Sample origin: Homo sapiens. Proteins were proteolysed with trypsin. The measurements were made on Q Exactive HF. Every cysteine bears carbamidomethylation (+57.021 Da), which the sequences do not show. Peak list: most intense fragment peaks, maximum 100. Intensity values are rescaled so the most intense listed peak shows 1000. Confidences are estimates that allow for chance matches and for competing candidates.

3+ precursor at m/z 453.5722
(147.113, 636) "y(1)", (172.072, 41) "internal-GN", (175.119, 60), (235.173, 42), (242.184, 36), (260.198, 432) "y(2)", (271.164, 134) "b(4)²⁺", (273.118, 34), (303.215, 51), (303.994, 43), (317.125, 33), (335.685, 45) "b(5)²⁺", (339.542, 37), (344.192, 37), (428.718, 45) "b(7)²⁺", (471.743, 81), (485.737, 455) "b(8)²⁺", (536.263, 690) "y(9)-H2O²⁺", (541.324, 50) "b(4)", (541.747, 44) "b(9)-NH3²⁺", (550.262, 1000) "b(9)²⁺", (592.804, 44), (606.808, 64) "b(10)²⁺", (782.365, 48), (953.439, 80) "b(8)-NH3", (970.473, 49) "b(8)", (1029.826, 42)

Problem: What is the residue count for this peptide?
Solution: Residue count: 11.

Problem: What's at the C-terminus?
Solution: K (lysine).

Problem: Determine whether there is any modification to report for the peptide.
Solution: No.

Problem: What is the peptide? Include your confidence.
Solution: IRRDEEGNEIK
Estimated confidence: 99%
Next best: none found

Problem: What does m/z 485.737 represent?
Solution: For m/z 485.737, the assignment is b(8)²⁺: the first 8 residues (IRRDEEGN), charge 2+.

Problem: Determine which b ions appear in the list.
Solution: b4, b5, b7, b8, b9 and b10.

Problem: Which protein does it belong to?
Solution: RNA polymerase-associated protein LEO1 (LEO1, Q8WVC0), residues 424 to 434.

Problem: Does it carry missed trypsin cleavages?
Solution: After R2 and R3; 2 in total.